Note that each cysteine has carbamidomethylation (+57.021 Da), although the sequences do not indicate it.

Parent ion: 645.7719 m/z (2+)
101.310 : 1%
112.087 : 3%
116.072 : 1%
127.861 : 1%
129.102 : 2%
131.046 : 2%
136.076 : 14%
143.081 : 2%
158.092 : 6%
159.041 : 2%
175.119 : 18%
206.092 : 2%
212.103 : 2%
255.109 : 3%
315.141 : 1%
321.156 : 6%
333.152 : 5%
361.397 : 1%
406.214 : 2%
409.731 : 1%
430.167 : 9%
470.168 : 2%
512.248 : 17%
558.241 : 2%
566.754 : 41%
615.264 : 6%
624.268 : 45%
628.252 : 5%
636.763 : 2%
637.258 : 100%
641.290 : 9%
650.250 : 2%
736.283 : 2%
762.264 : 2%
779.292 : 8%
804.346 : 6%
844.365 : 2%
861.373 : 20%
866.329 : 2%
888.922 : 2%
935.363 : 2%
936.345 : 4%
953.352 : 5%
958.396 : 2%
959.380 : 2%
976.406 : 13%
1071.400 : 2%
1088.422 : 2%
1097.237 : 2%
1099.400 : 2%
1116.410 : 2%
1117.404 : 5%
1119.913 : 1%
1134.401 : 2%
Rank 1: (carb)-DRDGYESSYR 0.99
Share of listed intensity explained: 87%; Species: Homo sapiens
Interpreted peaks: 112.087 R-NH3 immonium, 131.046 a1, 136.076 Y immonium, 158.092 y1-NH3, 159.041 b1, 175.119 y1, 315.141 b2, 321.156 y2-NH3, 430.167 b3, 470.168 b4-NH3, 512.248 y4, 558.241 y9-NH3++, 566.754 y9++, 624.268 y5-NH3, 636.763 precursor-H2O++, 637.258 precursor-NH3++, 641.290 y5, 650.250 b5, 762.264 b6-NH3, 779.292 b6, 804.346 y6, 861.373 y7, 866.329 b7, 935.363 b8-H2O, 936.345 b8-NH3, 953.352 b8, 958.396 y8-H2O, 959.380 y8-NH3, 976.406 y8, 1088.422 a9, 1099.400 b9-NH3, 1116.410 b9

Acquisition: This sample is of Homo sapiens origin. The sample: strain: U2OS; treatment: hydroxyurea; time: 24 h; extract: His10-SUMO-2 conjugate purification (denaturing). Protein cleavage by trypsin. Fragment ions were generated by HCD.